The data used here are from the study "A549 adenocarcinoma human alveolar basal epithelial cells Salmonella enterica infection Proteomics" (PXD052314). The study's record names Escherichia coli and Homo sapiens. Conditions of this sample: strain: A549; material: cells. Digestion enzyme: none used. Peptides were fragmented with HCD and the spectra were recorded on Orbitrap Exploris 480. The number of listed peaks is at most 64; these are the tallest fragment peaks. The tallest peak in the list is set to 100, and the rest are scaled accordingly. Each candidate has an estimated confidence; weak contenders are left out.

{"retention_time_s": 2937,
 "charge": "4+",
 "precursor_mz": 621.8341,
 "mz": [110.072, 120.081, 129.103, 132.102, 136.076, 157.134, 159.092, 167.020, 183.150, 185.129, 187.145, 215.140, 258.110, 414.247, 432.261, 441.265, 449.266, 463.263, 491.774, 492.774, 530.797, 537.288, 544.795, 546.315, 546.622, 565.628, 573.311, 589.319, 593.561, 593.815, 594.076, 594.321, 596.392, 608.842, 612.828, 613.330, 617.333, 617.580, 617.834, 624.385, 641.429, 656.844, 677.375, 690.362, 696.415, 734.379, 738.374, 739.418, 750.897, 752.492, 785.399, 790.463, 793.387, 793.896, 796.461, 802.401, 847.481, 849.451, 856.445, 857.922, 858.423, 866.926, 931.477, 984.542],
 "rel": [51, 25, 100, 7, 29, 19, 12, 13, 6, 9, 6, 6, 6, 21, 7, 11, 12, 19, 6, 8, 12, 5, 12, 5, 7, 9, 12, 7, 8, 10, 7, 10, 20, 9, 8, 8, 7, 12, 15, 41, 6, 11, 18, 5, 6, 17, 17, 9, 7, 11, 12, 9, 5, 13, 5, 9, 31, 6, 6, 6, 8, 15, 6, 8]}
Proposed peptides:
#1 RLSGPLKEQYAQEHGLNFQRL, 99%
Monoisotopic mass: 2483.3033 Da
Error: +1.6 ppm
Explained intensity: 51%
Cleavages seen: 12 of 20
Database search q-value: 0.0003
Protein: Phosphomevalonate kinase (PMVK, Q15126)
Location: 42-62
Neutral mass: 2483.307 Da
Residues the ladder does not order: R1-G4, P5-L6, A11-E13, N17-F18, Q19-R20
Fragment assignments:
  110.07 immonium H
  120.08 immonium F
  132.10 y1
  136.08 immonium Y
  258.11 EQ internal
  414.25 b4
  432.26 b8-18^2
  441.27 b8^2
  492.77 y8^2
  546.62 b14^3
  565.63 b15^3
  596.39 a6
  617.33 precursor-18^4
  617.58 precursor-17^4
  617.83 precursor-17^4 13C
  624.39 b6
  656.84 y11^2
  677.38 y5
  690.36 b18^3
  738.37 y12^2
  750.90 b13^2
  790.46 y6
  793.90 y13-17^2
  802.40 y13^2
  847.48 y7
  857.92 y14-18^2
  858.42 y14-18^2 13C
  866.93 y14^2
  984.54 y8